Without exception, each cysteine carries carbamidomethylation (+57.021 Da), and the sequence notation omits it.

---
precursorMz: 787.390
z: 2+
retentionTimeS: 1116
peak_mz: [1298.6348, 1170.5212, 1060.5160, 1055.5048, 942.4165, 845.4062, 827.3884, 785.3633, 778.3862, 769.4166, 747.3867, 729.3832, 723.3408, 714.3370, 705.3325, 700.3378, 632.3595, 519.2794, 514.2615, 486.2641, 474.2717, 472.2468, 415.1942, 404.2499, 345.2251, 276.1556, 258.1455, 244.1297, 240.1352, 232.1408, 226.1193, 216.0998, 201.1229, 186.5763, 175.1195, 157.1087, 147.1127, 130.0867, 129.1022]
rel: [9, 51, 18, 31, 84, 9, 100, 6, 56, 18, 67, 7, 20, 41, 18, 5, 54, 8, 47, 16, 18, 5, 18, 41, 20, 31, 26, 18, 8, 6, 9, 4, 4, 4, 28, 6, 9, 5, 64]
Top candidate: REEVPTDN[+0.9840]LDKEK
Probability correct: 0.99
Mods: deamidation on N8
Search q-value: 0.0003
Protein match: Elongation factor Ts (tsf, Q1D1I0)
Location: 111-123
Organism: Myxococcus xanthus
Neutral mass: 1572.765 Da
Fragment assignments:
147.1127  y1
276.1556  y2
404.2499  y3
519.2794  y4
632.3595  y5
747.3867  y6
1060.5160  y9
415.1942  b3
514.2615  b4
827.3884  b7
942.4165  b8
1055.5048  b9
1170.5212  b10
714.3370  b12^2
129.1022  y1-H2O
130.0867  y1-NH3
258.1455  y2-H2O
729.3832  y6-H2O
700.3378  y12-H2O^2
705.3325  b12-H2O^2
486.2641  a4
778.3862  prec-H2O^2
244.1297  int. DK

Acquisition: The origin of the sample is Myxococcus xanthus DK 1622. Sample conditions: strain: DK1622 derivative. Digestion protease: trypsin. Note that the instrument was Q Exactive.